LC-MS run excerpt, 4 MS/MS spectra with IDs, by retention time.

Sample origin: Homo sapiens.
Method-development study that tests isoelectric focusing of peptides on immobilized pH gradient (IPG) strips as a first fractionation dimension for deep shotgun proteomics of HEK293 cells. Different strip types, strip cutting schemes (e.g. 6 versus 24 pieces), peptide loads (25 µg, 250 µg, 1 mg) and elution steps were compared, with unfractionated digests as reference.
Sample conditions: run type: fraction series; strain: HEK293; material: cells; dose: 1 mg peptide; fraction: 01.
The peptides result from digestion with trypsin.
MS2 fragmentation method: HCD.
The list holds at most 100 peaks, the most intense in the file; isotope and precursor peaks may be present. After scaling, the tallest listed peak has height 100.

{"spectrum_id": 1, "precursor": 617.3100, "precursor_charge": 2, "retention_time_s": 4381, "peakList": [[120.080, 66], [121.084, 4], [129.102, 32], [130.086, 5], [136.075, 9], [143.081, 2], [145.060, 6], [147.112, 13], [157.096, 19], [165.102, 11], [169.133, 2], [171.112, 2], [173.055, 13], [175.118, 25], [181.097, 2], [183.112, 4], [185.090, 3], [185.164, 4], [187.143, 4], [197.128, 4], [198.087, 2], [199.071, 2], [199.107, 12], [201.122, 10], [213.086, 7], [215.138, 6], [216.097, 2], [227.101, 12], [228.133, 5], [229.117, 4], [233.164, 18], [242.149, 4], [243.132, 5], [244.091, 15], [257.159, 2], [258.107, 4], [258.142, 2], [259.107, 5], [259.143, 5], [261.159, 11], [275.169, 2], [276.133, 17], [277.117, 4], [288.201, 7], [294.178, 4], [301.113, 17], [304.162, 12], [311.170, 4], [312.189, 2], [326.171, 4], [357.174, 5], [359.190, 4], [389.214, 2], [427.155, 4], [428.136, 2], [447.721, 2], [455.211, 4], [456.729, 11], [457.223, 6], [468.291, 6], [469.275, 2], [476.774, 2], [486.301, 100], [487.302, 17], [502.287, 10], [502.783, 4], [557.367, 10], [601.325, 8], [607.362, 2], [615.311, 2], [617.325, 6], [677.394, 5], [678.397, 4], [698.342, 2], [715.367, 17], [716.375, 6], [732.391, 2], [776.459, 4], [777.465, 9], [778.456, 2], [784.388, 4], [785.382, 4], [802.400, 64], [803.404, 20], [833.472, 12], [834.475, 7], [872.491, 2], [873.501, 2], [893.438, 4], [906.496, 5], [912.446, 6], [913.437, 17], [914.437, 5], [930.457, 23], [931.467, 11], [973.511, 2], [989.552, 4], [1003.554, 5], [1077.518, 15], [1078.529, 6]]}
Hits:
1. (+43.01)-LFQSNDPTLR [almost certain]
Formula: C53H84N16O18
Calculated monoisotopic mass: 1232.6150 Da
Explained intensity: 63%
Protein: Coatomer subunit gamma-1 (COPG1, Q9Y678)
Ion assignments: 120.080 F immonium | 121.084 F immonium isotope | 129.102 a1+ | 157.096 b1+ | 171.112 int(PT-CO) | 175.118 y1+ | 181.097 int(PT-H2O) | 185.090 int(DP-CO) | 187.143 int(TL-CO) | 197.128 int(TL-H2O) | 198.087 int(QS-H2O) | 199.107 int(PT) | 213.086 int(DP) | 215.138 int(TL) | 216.097 int(QS) | 276.133 int(FQ) | 288.201 y2+ | 294.178 int(PTL-H2O) | 304.162 b2+ | 312.189 int(PTL) | 456.729 y8-H2O++ | 457.223 y8-NH3++ | 468.291 y4-H2O+ | 469.275 y4-NH3+ | 486.301 y4+ | 487.302 y4+ isotope | 601.325 y5+ | 698.342 y6-NH3+ | 715.367 y6+ | 716.375 y6+ isotope | 784.388 y7-H2O+ | 802.400 y7+ | 803.404 y7+ isotope | 912.446 y8-H2O+ | 913.437 y8-NH3+ | 914.437 y8-NH3+ isotope | 930.457 y8+ | 931.467 y8+ isotope | 1077.518 y9+ | 1078.529 y9+ isotope

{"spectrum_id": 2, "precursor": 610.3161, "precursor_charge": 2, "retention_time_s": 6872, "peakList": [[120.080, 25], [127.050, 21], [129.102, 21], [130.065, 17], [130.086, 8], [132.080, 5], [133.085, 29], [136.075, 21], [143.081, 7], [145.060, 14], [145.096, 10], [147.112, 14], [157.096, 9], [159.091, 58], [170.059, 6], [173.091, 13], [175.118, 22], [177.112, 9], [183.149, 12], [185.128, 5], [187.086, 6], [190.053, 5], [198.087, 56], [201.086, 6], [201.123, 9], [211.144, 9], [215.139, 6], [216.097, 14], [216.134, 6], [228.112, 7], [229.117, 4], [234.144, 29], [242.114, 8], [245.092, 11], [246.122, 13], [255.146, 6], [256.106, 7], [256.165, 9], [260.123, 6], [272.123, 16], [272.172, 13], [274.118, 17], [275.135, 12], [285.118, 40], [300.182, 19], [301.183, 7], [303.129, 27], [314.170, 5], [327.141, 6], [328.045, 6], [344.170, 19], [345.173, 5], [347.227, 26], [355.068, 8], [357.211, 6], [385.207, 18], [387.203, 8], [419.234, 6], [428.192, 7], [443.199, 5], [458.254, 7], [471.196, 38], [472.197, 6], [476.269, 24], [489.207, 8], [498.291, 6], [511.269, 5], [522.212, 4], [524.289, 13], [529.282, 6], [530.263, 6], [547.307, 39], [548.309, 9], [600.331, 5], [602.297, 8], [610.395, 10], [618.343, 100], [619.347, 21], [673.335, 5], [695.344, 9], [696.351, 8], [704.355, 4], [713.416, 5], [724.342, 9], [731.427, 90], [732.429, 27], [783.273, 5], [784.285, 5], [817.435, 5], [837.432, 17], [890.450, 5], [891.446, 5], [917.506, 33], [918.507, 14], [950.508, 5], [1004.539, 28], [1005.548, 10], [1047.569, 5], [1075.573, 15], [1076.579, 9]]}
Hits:
1. (+43.01)-TASWLAAELSK [almost certain]
Formula: C54H86N14O18
Calculated monoisotopic mass: 1218.6245 Da
Explained intensity: 66%
Ion assignments: 129.102 y1-H2O+ | 130.086 y1-NH3+ | 143.081 int(AA) | 145.060 b1+ | 147.112 y1+ | 159.091 W immonium | 173.091 int(AE-CO) | 185.128 int(LA) | 198.087 b2-H2O+ | 201.086 int(AE) | 201.123 int(LS) | 216.097 b2+ | 216.134 y2-H2O+ | 234.144 y2+ | 246.122 int(SW-CO) | 256.106 int(SW-H2O) | 256.165 int(LAA) | 272.123 int(AAE) | 274.118 int(SW) | 275.135 a3+ | 285.118 b3-H2O+ | 303.129 b3+ | 314.170 int(AEL) | 347.227 y3+ | 357.211 y7-H2O++ | 385.207 int(LAAE) | 387.203 int(SWL) | 458.254 y4-H2O+ | 471.196 b4-H2O+ | 472.197 b4-H2O+ isotope | 476.269 y4+ | 489.207 b4+ | 529.282 y10-H2O++ | 547.307 y5+ | 548.309 y5+ isotope | 600.331 y6-H2O+ | 602.297 b5+ | 618.343 y6+ | 619.347 y6+ isotope | 713.416 y7-H2O+ | 731.427 y7+ | 732.429 y7+ isotope | 917.506 y8+ | 918.507 y8+ isotope | 1004.539 y9+ | 1005.548 y9+ isotope | 1075.573 y10+ | 1076.579 y10+ isotope

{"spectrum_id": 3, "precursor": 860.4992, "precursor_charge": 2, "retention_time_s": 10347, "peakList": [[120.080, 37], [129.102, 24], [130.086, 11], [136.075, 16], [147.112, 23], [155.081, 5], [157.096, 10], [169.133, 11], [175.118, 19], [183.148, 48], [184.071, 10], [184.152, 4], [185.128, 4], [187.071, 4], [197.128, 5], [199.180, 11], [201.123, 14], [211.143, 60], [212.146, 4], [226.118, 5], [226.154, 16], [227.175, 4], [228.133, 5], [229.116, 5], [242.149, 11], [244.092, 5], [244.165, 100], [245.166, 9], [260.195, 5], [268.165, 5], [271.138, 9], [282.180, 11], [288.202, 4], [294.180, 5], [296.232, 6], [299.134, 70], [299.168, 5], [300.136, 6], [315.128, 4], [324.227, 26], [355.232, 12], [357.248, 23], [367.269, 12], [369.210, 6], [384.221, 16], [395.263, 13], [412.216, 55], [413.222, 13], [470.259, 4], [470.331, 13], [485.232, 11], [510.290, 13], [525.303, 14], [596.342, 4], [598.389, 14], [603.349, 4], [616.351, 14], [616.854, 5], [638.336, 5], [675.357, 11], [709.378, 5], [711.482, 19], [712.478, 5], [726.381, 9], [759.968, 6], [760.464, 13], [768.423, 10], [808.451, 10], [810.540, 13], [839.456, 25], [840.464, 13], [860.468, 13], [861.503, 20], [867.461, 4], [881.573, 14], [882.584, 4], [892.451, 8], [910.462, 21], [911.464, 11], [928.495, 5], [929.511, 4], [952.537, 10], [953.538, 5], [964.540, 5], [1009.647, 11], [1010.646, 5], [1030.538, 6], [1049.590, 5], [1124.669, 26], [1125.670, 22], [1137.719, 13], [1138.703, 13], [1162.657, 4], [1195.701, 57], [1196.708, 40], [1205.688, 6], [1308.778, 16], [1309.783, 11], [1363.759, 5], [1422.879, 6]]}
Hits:
1. (+43.01)-SAPLIADQAVLQLLPK [almost certain]
Formula: C78H134N20O23
Calculated monoisotopic mass: 1718.9931 Da
Explained intensity: 69%
Protein: Neutral cholesterol ester hydrolase 1 (NCEH1, Q6PIU2)
Ion assignments: 129.102 y1-H2O+ | 130.086 y1-NH3+ | 147.112 y1+ | 183.148 int(PL-CO) | 184.071 b2-H2O+ | 184.152 int(PL-CO) isotope | 185.128 int(IA) | 187.071 int(AD) | 199.180 int(LI-CO) | 211.143 int(PL) | 212.146 int(PL) isotope | 226.154 y2-H2O+ | 227.175 int(LI) | 242.149 int(LQ) | 244.092 int(DQ) | 244.165 y2+ | 245.166 y2+ isotope | 271.138 a3+ | 282.180 int(APL) | 299.134 b3+ | 299.168 int(QAV) | 300.136 b3+ isotope | 315.128 int(ADQ) | 324.227 int(PLI) | 355.232 int(LQL) | 357.248 y3+ | 384.221 a4+ | 395.263 int(APLI) | 412.216 b4+ | 413.222 b4+ isotope | 470.331 y4+ | 510.290 int(PLIAD) | 525.303 b5+ | 596.342 b6+ | 598.389 y5+ | 711.482 y6+ | 759.968 y14++ | 810.540 y7+ | 881.573 y8+ | 882.584 y8+ isotope | 892.451 b9-H2O+ | 910.462 b9+ | 911.464 b9+ isotope | 1009.647 y9+ | 1010.646 y9+ isotope | 1124.669 y10+ | 1125.670 y10+ isotope | 1195.701 y11+ | 1196.708 y11+ isotope | 1308.778 y12+ | 1309.783 y12+ isotope | 1363.759 b13+

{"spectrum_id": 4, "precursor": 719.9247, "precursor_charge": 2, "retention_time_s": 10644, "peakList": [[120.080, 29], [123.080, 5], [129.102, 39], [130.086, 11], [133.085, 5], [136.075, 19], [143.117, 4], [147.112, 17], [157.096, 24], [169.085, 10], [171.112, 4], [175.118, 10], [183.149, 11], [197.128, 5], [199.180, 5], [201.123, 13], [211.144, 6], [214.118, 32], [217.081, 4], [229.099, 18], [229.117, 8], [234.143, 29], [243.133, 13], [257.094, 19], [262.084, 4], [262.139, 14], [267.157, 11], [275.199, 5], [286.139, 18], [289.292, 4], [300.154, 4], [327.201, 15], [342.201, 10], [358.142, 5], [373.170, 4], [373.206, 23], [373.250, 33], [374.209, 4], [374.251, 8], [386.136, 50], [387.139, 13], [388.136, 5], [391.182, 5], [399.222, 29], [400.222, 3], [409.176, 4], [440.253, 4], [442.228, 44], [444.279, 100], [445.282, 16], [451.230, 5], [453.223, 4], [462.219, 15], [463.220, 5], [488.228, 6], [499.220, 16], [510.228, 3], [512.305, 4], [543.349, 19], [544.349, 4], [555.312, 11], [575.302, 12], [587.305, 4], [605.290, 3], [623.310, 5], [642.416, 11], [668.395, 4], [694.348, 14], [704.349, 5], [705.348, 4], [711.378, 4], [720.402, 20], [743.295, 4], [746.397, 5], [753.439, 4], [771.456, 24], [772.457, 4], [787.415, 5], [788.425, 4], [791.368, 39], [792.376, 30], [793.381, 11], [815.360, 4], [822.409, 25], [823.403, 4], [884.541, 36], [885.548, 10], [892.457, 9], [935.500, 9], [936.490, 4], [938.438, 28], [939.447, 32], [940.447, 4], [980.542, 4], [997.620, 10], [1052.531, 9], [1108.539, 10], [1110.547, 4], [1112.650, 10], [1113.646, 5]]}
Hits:
1. (+43.01)-LGLDILEVVPISK [almost certain]
Formula: C66H115N15O20
Calculated monoisotopic mass: 1437.8443 Da
Explained intensity: 41%
Protein: Probable ATP-dependent RNA helicase DHX40 (DHX40, Q8IX18)
Ion assignments: 129.102 a1+ | 130.086 y1-NH3+ | 147.112 y1+ | 157.096 b1+ | 214.118 b2+ | 234.143 y2+ | 286.139 int(GLD) | 327.201 b3+ | 342.201 int(LDI) | 399.222 int(GLDI) | 400.222 int(GLDI) isotope | 442.228 b4+ | 444.279 y4+ | 445.282 y4+ isotope | 543.349 y5+ | 544.349 y5+ isotope | 555.312 b5+ | 642.416 y6+ | 668.395 b6+ | 771.456 y7+ | 772.457 y7+ isotope | 884.541 y8+ | 885.548 y8+ isotope | 997.620 y9+ | 1112.650 y10+ | 1113.646 y10+ isotope